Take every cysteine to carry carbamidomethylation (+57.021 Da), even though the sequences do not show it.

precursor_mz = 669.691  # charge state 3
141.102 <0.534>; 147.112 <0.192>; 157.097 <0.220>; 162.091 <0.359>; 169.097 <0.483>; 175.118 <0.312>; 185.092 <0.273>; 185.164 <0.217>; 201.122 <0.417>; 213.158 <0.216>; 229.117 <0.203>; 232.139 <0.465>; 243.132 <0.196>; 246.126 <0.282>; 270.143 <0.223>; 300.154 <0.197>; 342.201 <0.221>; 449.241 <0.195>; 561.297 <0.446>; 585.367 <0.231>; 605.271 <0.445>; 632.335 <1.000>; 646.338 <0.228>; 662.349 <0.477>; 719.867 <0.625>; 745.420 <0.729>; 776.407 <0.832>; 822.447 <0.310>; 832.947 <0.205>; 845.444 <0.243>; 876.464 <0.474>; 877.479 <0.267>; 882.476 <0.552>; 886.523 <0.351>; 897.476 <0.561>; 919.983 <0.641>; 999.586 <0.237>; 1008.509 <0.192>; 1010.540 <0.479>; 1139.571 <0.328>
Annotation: 175.12 is y1 +R, 232.14 is y2 +G, 561.30 is y5 +SLE, 632.34 is y6 +A, 745.42 is y7 +L, 882.48 is y8 +H, 1010.54 is y9 +Q, 1139.57 is y10 +E, 662.35 is y12^2 +AL, 719.87 is y13^2 +D, 776.41 is y14^2 +L, 832.95 is y15^2 +L, 876.46 is y16^2 +S, 919.98 is y17^2 +S, 169.10 is b2 +AP, 141.10 is a2, 157.10 is internal PS-28, 185.09 is internal PS, 201.12 is internal SL, 229.12 is internal LD, 243.13 is internal LE, 300.15 is internal LDA, 342.20 is internal LLD
Best hit: APSSLLDALEQHLASLEGR, firm, 99%
PTMs: none | Molecular formula: C86H143N25O30 | Calculated mass: 2006.0433 Da | Intensity explained: 68% | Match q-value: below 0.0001 | Measured neutral mass: 2006.051 Da

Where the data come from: The specimen is from Nasonia vitripennis. Enzymatic digestion was performed using trypsin. Data acquired on Q Exactive HF.